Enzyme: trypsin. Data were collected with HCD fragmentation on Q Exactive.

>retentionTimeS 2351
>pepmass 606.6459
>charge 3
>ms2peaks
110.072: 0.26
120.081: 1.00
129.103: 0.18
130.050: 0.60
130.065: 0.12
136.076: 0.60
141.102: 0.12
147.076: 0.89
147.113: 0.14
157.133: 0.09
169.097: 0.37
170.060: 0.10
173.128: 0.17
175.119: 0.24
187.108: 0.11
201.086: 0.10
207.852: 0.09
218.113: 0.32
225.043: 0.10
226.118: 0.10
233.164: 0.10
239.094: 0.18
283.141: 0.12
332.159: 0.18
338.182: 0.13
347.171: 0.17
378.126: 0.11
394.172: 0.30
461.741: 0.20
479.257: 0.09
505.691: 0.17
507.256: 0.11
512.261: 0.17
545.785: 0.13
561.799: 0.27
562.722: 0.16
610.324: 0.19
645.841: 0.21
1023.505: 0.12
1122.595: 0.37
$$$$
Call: TVHVTDRDVVPAYFAQ
Chance of being right: 90%
Lower-ranked matches: none found
Mods: none
Mass error: +2.8 ppm
Assignments: imm H 110.072, imm F 120.081, y1-NH3 130.050, imm Y 136.076, PA-CO internal 141.102, y1 147.076, PA internal 169.097, a2 173.128, y2-NH3 201.086, y2 218.113, PAY internal 332.159, b3 338.182, y3-H2O 347.171, b9²⁺ 512.261, b10²⁺ 561.799, b11²⁺ 610.324, b12²⁺ 645.841, b9 1023.505, b10 1122.595